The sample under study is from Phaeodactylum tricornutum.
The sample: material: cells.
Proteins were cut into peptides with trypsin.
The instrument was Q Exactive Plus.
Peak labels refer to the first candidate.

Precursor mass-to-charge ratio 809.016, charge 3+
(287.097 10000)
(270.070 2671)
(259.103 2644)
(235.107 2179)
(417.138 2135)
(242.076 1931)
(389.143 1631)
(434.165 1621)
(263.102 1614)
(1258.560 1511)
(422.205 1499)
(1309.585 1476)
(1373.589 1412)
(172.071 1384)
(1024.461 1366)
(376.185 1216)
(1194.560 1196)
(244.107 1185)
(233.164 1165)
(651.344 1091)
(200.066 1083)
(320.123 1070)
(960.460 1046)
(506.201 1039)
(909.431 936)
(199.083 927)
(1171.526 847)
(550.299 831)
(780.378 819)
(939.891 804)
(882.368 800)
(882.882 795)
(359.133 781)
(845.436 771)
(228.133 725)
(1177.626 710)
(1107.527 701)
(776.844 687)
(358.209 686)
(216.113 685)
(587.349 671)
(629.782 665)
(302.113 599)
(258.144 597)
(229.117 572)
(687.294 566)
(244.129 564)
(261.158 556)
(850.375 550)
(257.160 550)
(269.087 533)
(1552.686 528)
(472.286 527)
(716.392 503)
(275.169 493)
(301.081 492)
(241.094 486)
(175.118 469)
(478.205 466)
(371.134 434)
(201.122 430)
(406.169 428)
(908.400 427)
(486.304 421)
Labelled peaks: 172.071 = b1, 201.122 = internal ID-CO, 216.113 = internal GW-CO, 229.117 = internal ID, 233.164 = internal FI-CO, 235.107 = internal SF, 244.107 = internal GW, 257.160 = y2-H2O, 258.144 = y2-NH3, 259.103 = a2, 261.158 = internal FI, 263.102 = internal DF, 269.087 = b2-H2O, 270.070 = b2-NH3, 275.169 = y2, 287.097 = b2, 302.113 = internal WD, 320.123 = internal DFG, 358.209 = y3-CH4SO, 359.133 = internal GWD, 371.134 = internal WDS-H2O, 376.185 = internal DFI, 389.143 = internal WDS, 406.169 = a3, 417.138 = b3-NH3, 422.205 = y3, 434.165 = b3, 486.304 = y4-CH4SO, 506.201 = internal DFGW, 550.299 = y4, 587.349 = y5-CH4SO, 629.782 = y10^2, 651.344 = y5, 687.294 = y11^2, 716.392 = y6-CH4SO, 845.436 = y7-CH4SO, 909.431 = y7, 939.891 = y15^2, 960.460 = y8-CH4SO, 1024.461 = y8, 1107.527 = y9-CH4SO, 1171.526 = y9, 1194.560 = y10-CH4SO, 1258.560 = y10, 1309.585 = y11-CH4SO, 1373.589 = y11, 1552.686 = y13-CH4SO
Possible identities: {"(+57.02)-NDFIDFGWDSFDEETKM(+15.99)QK": "80%", "ND(+57.02)FIDFGWDSFDEETKM(+15.99)QK": "5%"}
Neutral mass: 2424.026 Da